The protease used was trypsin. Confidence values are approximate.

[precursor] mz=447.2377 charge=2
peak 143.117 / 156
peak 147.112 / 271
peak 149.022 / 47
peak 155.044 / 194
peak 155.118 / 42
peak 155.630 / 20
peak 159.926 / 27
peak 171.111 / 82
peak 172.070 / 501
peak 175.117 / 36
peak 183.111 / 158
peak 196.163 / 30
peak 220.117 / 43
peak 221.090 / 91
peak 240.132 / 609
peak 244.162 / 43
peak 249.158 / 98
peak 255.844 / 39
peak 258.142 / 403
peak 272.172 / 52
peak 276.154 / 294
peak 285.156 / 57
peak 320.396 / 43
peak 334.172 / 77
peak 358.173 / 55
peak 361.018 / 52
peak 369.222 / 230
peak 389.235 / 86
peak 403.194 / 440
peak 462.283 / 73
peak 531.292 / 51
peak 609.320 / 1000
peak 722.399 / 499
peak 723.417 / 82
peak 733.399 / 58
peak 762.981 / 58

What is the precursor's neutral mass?
892.461 Da, i.e. (m/z − 1.00728) × 2.

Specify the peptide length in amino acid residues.
8 residues long.

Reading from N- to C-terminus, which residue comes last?
K, that is, lysine.

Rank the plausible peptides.
#1 GNLYGLEK (confidence 0.95)

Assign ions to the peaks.
609.32,y5
172.07,b2
722.40,y6
258.14,y2-H2O
276.15,y2
147.11,y1
155.04,b2-NH3
143.12,internal-GL-CO
221.09,internal-YG
389.24,y3
171.11,internal-GL
334.17,internal-LYG
285.16,b3

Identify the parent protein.
La-related protein 1A (LARP1A, Q940X9), residues 770 to 777; number of other genes with the same peptide: 4.

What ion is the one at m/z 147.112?
The ion y1 accounts for m/z 147.112: the last residue (K), charge 1+.

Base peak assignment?
The peak at m/z 609.320 comes from y5, that is, the last 5 residues (YGLEK), charge 1+.

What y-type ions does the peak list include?
y1, y2, y3, y5 and y6.